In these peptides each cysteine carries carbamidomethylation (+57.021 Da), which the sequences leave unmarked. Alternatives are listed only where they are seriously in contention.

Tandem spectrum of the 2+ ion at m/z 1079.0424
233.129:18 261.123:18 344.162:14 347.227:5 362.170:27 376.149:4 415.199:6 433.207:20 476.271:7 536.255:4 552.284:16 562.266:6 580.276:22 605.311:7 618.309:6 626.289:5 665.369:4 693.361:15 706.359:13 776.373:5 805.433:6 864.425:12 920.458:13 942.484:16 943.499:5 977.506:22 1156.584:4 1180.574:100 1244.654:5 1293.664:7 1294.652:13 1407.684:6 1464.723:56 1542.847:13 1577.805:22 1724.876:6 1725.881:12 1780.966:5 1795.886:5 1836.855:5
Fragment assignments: 347.23 y3 +SIK; 476.27 y4 +E; 605.31 y5 +E; 706.36 y6 +T; 805.43 y7 +V; 920.46 y8 +D; 1180.57 y10 +PY; 1293.66 y11 +L; 1407.68 y12 +N; 1464.72 y13 +G; 1577.81 y14 +L; 1724.88 y15 +F; 261.12 b2 +PY; 362.17 b3 +T; 433.21 b4 +A; 580.28 b5 +F; 693.36 b6 +L; 864.43 b8 +GN; 977.51 b9 +L; 344.16 b3-H2O; 415.20 b4-H2O; 562.27 b5-H2O; 233.13 a2; 552.28 a5; 665.37 a6; 376.15 PYD internal; 1725.88 y15 iso1
ID: PYTAFLGNLPYDVTEESIK (confidence 99%)
Mods: none; Molecular formula: C100H149N21O32; Calculated monoisotopic mass: 2156.0678 Da; Mass error: +1.2 ppm; Bonds covered: 14 of 18; Measured neutral mass: 2156.070 Da; Order not fixed by the main ion series: P1-Y2, P10-Y11, S17-K19

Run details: Derived from Homo sapiens. Sample conditions: run type: fraction series; strain: MHCC97H; material: cells; health: hepatocellular carcinoma; method: Q Exactive, data-dependent LC-MS/MS; fraction: fraction 12. The fragmentation method was HCD.